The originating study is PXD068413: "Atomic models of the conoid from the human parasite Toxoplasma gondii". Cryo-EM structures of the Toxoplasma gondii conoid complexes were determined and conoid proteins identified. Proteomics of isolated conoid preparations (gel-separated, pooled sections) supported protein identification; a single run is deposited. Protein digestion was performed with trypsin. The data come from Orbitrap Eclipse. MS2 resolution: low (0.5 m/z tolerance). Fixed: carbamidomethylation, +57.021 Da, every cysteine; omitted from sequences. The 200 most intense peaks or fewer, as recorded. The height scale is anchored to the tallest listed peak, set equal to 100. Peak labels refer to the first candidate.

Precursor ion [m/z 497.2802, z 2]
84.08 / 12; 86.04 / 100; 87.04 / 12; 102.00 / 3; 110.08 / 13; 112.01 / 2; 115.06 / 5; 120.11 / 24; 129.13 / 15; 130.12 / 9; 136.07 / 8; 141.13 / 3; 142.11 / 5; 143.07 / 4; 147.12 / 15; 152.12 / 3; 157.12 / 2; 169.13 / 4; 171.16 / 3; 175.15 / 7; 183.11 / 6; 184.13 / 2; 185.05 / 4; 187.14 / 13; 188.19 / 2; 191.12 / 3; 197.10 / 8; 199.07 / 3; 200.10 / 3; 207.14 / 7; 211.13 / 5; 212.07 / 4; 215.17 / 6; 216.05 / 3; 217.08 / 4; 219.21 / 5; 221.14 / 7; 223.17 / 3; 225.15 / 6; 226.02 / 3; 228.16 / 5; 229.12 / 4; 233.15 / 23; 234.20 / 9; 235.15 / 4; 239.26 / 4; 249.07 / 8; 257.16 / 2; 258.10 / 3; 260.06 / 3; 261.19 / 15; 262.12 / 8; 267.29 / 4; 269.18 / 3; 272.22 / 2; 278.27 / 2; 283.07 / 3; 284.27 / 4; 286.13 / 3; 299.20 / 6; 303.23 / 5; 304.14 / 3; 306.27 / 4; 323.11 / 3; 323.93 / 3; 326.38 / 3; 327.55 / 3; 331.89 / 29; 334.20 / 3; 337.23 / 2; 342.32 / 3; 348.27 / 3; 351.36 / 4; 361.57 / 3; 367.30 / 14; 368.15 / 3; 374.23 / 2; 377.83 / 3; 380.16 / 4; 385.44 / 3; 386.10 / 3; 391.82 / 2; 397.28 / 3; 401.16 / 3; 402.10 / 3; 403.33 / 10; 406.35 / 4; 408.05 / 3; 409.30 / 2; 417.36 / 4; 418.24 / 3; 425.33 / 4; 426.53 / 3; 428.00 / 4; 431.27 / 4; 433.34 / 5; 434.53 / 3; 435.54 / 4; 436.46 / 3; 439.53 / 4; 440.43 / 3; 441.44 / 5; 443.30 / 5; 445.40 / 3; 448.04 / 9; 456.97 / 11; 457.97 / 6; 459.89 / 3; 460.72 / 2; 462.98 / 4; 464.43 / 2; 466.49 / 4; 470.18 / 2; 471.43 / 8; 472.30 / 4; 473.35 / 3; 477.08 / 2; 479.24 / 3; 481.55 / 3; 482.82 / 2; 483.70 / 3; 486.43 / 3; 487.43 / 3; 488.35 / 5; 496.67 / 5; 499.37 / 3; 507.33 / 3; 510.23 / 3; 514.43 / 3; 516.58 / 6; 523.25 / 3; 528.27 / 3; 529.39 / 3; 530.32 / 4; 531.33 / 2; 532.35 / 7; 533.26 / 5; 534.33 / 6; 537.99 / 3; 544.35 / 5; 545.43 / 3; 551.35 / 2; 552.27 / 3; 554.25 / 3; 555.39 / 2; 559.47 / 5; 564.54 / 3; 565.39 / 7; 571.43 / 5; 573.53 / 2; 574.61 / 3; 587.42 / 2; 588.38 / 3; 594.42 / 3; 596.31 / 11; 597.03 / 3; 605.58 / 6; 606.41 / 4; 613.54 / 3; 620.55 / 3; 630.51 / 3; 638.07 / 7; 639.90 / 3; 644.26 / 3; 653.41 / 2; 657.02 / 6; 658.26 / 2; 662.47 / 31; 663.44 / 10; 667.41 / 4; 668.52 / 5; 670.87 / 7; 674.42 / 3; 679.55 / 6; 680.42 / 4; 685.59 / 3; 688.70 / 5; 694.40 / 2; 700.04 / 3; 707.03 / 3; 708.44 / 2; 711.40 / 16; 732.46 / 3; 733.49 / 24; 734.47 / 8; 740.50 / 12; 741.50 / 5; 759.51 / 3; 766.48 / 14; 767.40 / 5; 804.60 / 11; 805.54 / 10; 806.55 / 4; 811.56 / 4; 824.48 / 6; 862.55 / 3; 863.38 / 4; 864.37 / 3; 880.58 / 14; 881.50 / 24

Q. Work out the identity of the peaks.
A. 147.12 -> y1+ | 303.23 -> y2+ | 565.39 -> y4+ | 662.47 -> y5+ | 331.89 -> y5++ | 733.49 -> y6+ | 367.30 -> y6++ | 880.58 -> y7+ | 261.19 -> b2+ | 129.13 -> y1-H2O+ | 233.15 -> a2+ | 120.11 -> imm(F) | 663.44 -> y5+ isotope | 734.47 -> y6+ isotope

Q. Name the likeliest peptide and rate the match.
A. LFAPFDRK
How sure: 0.99
Could also be: none in contention

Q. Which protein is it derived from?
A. Calmodulin (TGME49_305050, A0A125YT26), residues 75 to 82.